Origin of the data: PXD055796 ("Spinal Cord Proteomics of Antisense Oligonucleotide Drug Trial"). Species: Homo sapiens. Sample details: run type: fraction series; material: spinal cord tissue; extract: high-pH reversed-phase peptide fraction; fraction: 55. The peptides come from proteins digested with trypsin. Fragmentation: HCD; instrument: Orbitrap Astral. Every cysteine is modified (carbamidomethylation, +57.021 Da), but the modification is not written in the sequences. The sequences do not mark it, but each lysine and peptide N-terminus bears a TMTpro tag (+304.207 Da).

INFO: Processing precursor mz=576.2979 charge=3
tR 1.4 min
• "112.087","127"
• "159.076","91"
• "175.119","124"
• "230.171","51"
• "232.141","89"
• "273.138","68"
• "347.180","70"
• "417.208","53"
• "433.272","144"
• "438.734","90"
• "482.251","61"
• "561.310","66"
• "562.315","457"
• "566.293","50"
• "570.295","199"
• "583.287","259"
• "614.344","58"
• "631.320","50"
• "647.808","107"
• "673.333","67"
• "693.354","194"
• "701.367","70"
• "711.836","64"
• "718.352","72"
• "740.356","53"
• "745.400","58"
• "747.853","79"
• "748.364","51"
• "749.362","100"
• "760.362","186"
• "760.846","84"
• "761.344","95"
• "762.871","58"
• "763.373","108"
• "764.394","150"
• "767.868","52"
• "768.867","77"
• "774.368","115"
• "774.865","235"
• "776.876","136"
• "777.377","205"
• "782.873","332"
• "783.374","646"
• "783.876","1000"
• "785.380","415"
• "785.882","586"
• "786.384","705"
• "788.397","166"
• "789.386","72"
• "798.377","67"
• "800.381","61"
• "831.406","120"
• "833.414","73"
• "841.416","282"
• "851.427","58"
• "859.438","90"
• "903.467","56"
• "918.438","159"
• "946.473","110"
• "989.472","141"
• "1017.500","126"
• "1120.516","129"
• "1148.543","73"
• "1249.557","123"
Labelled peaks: {"562.315": "b2", "583.287": "y11^2", "777.377": "b12^2 isotope", "570.295": "prec-18^3", "693.354": "b3", "788.397": "y7-17", "764.394": "b4", "433.272": "b1", "776.876": "b12^2", "112.087": "Imm-R-17", "1017.500": "y10-17", "175.119": "y1", "946.473": "y9-17", "647.808": "y12^2", "859.438": "y8-17", "438.734": "y8^2", "232.141": "y2", "833.414": "b5-18", "1148.543": "y11-17", "701.367": "y6-17", "482.251": "y9^2", "614.344": "y5-17", "851.427": "b5", "748.364": "b11^2"}
Candidate peptides: {"QEMASASSSQR(me2)GR": 0.85}
Mods: dimethylation on R11; Molecular formula: C62[13C]7H120N22[15N]2O25S; Intensity explained: 32%; Order not shown by the fragments: A6-R11